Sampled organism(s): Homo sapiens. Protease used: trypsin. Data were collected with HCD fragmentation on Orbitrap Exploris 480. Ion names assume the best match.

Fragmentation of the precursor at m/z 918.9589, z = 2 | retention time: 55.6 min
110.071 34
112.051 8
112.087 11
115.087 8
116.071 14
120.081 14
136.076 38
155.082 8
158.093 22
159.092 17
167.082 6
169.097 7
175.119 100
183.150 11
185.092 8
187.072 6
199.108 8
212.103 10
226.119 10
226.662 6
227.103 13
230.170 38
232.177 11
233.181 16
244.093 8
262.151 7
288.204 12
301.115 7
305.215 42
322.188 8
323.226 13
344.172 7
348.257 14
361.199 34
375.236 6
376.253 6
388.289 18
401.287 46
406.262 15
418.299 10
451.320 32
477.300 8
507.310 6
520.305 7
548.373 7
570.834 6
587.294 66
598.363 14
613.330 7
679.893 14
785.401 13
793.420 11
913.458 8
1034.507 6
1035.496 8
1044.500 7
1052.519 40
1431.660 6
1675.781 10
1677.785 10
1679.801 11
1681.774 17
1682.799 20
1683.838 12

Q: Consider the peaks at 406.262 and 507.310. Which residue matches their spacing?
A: The peaks are 101.048 apart, matching threonine (T) with residue mass 101.048.

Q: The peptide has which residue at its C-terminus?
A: It is arginine (R).

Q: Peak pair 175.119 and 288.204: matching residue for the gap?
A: Gap 113.085: leucine or isoleucine (L/I), residue mass 113.084.

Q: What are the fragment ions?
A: 112.087 (imm(R-NH3)) | 136.076 (imm(Y)) | 158.093 (y1-NH3) | 175.119 (y1) | 288.204 (y2) | 305.215 (tag ion) | 401.287 (y3) | 406.262 (b1) | 507.310 (b2) | 613.330 (y5-NH3) | 785.401 (b4) | 793.420 (y6) | 913.458 (b5) | 1034.507 (y8-H2O) | 1035.496 (y8-NH3) | 1044.500 (b6) | 1052.519 (y8) | 1431.660 (y11)

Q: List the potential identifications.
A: (tmtpro)-TTYDQMYNDLLR
Match confidence: 99%
Close rivals: n/a

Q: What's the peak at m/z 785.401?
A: The ion b4 gives the peak at m/z 785.401; it corresponds to the first 4 residues (TTYD), charge 1+.

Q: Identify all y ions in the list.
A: y1, y2, y3, y6, y8 and y11.

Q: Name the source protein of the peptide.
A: RNA polymerase II subunit A C-terminal domain phosphatase SSU72 (SSU72, Q9NP77), residues 59 to 70.

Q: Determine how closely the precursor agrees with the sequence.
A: We calculate m/z 918.9597, so the error is -0.9 ppm.